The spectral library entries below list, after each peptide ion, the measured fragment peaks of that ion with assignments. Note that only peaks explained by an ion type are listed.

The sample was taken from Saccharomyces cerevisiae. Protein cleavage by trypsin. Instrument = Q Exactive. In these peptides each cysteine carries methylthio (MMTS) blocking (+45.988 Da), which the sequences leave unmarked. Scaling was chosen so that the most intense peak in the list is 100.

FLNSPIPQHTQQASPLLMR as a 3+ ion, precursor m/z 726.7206
174.088|5 (internal NS-28)
175.118|18 (y1)
183.149|22 (internal PI-28)
202.082|19 (internal NS)
211.145|12 (internal PI)
226.118|8 (internal PQ)
228.133|4 (internal LN)
233.164|100 (a2)
261.159|36 (b2)
299.135|6 (internal NSP)
363.177|5 (internal PQH)
375.203|17 (b3)
419.244|7 (y3)
462.233|7 (b4)
629.376|25 (y5)
641.339|24 (y11^2+)
716.410|21 (y6)
744.889|19 (y13-18^2+)
753.894|77 (y13^2+)
787.448|19 (y7)
858.963|13 (y15^2+)
1043.562|20 (y9)
1144.608|36 (y10)
1281.660|18 (y11)
1506.789|35 (y13)
ID confidence: very high

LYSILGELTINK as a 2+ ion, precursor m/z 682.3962
129.102|12 (y1-18)
136.075|100 (Y immonium)
147.112|19 (y1)
173.128|27 (internal SI-28)
201.122|29 (internal SI)
249.158|98 (a2)
251.100|8 (internal YS)
261.156|31 (y2)
277.153|42 (b2)
300.153|6 (internal LGE)
346.175|70 (b3-18)
364.185|33 (b3)
374.238|7 (y3)
401.204|8 (internal GELT)
459.257|24 (b4-18)
475.286|22 (y4)
588.368|10 (y5)
774.433|80 (y7)
887.517|65 (y8)
1000.603|12 (y9)
1087.636|52 (y10)
ID confidence: very high

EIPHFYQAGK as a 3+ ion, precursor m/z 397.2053
84.045|30 (E-18 immonium)
84.081|85 (K-17 immonium)
86.097|100 (L/I immonium)
101.071|9 (Q immonium)
102.055|7 (a1)
110.071|14 (H immonium)
120.081|61 (F immonium)
129.102|92 (y1-18)
130.086|23 (y1-17)
136.075|17 (Y immonium)
147.112|36 (y1)
186.123|17 (y2-18)
187.108|9 (y2-17)
204.133|15 (y2)
215.139|16 (a2)
275.170|10 (y3)
386.201|8 (y4-17)
425.714|12 (y7^2+)
522.267|5 (y9-17^2+)
713.358|13 (y6)
ID confidence: very high

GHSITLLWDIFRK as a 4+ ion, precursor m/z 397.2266
110.071|14 (H immonium)
120.081|27 (F immonium)
129.102|9 (y1-18)
159.091|56 (W immonium)
167.093|9 (a2)
195.087|62 (b2)
264.108|27 (b3-18)
282.119|38 (b3)
377.193|13 (b4-18)
424.224|10 (y6-17^2+)
450.282|30 (y3)
478.240|48 (b5-18)
496.250|12 (b5)
563.367|51 (y4)
591.325|9 (b6-18)
678.390|100 (y5)
864.469|57 (y6)
ID confidence: very high